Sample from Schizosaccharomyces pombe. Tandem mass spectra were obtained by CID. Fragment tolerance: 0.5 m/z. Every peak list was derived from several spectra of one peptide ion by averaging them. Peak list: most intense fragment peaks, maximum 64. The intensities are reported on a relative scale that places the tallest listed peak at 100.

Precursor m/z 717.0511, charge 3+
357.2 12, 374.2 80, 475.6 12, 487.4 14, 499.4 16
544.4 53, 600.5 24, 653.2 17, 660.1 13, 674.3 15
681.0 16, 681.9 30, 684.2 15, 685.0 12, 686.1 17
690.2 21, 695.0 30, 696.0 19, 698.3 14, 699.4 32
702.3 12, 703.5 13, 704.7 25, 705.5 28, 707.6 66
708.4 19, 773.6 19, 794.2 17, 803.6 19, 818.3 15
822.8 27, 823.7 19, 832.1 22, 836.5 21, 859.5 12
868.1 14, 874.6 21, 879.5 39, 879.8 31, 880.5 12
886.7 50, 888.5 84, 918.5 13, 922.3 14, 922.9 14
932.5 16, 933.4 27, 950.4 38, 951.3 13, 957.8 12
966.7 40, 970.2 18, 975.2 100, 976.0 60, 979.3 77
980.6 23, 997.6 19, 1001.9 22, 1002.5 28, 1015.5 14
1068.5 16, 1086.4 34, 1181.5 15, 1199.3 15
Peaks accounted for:
357.2 y(3)-NH3
374.2 y(3)
487.4 y(4)
499.4 b(10)-H2O^2+
544.4 y(5)
600.5 b(12)^2+
703.5 y(13)^2+
707.6 y(6)
708.4 y(6) M+1
803.6 b(15)^2+
818.3 y(15)^2+ or y(7)-H2O
832.1 b(16)^2+
836.5 y(7)
868.1 y(16)^2+
879.5 b(17)-H2O^2+
888.5 b(17)^2+
918.5 y(17)^2+
932.5 y(8)-H2O
933.4 y(8)-NH3
950.4 y(8)
951.3 y(8) M+1
975.2 y(18)^2+
1001.9 b(19)^2+
1015.5 b(10)
1086.4 b(11)
Putative peptide: TVLTVDDLSAALNEYGINLK, 0.99
Chemical formula: C95H157N23O33
Calculated mass: 2148.1314 Da
Share of listed intensity explained: 47%
Backbone bonds with an ion: 13 of 19
From protein: SAGA complex/transcription factor TFIID complex subunit Taf10 (taf10, O60171)